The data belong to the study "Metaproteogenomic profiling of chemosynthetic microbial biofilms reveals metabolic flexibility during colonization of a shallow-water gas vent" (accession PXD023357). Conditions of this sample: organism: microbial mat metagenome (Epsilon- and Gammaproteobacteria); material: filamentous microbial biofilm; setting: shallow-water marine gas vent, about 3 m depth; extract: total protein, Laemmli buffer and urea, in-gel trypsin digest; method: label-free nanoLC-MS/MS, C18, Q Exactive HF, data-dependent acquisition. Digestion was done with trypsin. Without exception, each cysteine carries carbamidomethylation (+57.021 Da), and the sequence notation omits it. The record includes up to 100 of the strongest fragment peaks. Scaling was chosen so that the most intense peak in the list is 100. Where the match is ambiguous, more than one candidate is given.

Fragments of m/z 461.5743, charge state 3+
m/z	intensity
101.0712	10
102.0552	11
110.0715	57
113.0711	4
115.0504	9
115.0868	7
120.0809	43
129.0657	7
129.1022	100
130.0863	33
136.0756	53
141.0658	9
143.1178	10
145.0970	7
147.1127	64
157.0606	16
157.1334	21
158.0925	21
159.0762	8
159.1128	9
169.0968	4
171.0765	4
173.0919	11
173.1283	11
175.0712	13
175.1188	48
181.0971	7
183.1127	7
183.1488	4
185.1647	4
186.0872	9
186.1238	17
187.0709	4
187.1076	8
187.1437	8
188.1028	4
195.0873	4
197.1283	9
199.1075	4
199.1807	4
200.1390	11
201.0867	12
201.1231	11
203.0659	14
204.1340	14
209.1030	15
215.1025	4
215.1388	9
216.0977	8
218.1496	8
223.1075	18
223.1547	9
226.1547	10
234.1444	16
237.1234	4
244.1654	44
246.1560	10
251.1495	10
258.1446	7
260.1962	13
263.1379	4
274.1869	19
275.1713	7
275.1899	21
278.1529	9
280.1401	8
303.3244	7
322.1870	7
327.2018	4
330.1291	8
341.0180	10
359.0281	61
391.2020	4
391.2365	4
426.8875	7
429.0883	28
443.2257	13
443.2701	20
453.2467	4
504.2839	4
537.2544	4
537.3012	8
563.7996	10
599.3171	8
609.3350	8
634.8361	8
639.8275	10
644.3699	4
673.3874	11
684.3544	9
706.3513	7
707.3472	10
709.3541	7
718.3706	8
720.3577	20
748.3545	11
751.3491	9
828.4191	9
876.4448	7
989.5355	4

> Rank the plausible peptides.
NAAHLKDELM[+15.9949]PK
Confidence: almost certain
Alternative assignments: none

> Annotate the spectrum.
  147.1127 y1
  244.1654 y2
  391.2020 y3
  504.2839 y4
  748.3545 y6
  876.4448 y7
  989.5355 y8
  563.7996 y9^2+
  599.3171 y10^2+
  634.8361 y11^2+
  186.0872 b2
  129.1022 y1-H2O
  130.0863 y1-NH3
  226.1547 y2-H2O
  327.2018 y3-CH4SO
  684.3544 y6-CH4SO
  158.0925 a2
  280.1401 internal-AAH
  322.1870 internal-AHL
  102.0552 Imm-E
  110.0715 Imm-H

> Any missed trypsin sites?
The missed-cleavage count is 1, with no cut after K6.

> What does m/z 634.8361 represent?
m/z 634.8361 is labelled y11^2+, which refers to the last 11 residues (AAHLKDELMPK), charge 2+.